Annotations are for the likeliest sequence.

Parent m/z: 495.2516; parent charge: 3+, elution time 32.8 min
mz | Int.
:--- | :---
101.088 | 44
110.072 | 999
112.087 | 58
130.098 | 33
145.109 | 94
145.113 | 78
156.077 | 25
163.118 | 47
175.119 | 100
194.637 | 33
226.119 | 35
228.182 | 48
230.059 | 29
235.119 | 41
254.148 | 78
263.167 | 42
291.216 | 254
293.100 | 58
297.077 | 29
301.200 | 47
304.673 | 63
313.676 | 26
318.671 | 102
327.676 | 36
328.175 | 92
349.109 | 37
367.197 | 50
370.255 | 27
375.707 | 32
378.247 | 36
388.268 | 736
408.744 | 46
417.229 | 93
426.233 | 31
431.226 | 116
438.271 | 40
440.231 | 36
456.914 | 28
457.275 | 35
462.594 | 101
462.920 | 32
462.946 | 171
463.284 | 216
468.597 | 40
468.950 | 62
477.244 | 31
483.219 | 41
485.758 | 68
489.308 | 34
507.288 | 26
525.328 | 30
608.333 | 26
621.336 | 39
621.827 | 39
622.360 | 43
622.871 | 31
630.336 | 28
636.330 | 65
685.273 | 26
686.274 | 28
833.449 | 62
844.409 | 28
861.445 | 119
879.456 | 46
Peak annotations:
291.216 y1
388.268 y2
194.637 y2++
525.328 y3
263.167 y3++
438.271 b2
370.255 y2-H2O
507.288 b3-H3PO4
254.148 b3-H3PO4++
636.330 b4-H3PO4
318.671 b4-H3PO4++
367.197 b5-H3PO4++
861.445 b6-H3PO4
431.226 b6-H3PO4++
462.594 precursor-H3PO4+++
226.119 internal PQ
235.119 internal HP
110.072 immonium H
112.087 immonium R-NH3
145.109 cleaved tag
Proposed peptide: (itraq4)-HRS(ph)EPQHPK(itraq4)
Estimated confidence: very strong
Error: -0.5 ppm; Intensity explained: 58%; Cleavages seen: 4 of 8; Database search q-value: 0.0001

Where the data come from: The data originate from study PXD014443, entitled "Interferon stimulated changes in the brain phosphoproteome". The specimen is from Mus musculus. The sample: material: primary astrocytes; extract: singly phosphorylated peptides; fraction: 2. The peptides result from digestion with trypsin. Measured on Q Exactive.